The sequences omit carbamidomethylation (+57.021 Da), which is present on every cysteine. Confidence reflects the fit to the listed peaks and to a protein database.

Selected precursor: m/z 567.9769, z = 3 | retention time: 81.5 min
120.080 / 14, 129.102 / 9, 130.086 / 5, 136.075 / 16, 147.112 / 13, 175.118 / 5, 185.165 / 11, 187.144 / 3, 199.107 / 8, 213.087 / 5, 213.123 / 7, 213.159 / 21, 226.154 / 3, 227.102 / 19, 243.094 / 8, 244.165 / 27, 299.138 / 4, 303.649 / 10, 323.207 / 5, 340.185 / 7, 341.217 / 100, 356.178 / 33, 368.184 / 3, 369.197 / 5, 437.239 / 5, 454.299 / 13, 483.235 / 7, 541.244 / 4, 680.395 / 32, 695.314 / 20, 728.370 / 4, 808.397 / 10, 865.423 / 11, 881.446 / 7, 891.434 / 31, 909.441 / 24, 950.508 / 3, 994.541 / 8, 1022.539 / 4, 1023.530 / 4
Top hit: YYRPDLTIPEIPPK (confidence 0.99)
Molecular formula: C81H124N18O22
Precursor error: -2.9 ppm
Matched intensity: 70%
Protein match: Ubiquinol-cytochrome c reductase complex assembly factor 6 (UQCC6, Q69YU5)
Position in protein: 31-44
Precursor neutral mass: 1700.909 Da
Order not fixed by the main ion series: Y1-R3, P4-D5, P9-E10
Assigned peaks: 341.217 [y3], 680.395 [y6], 891.434 [b7-H2O], 244.165 [y2], 909.441 [b7], 695.314 [b5], 227.102 [int PE], 136.075 [imm Y], 454.299 [y4], 147.112 [y1], 808.397 [b6], 129.102 [y1-H2O], 199.107 [int PE-CO], 340.185 [int IPE], 881.446 [a7], 483.235 [b3], 130.086 [y1-NH3], 323.207 [y3-H2O], 437.239 [int PEIP], 213.087 [int PD], 299.138 [a2], 226.154 [y2-H2O]

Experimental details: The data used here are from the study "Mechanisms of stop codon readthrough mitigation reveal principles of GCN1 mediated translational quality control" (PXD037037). The study's record names Caenorhabditis elegans and Homo sapiens. Protease used: trypsin. MS instrument: Q Exactive HF | fragmentation: HCD.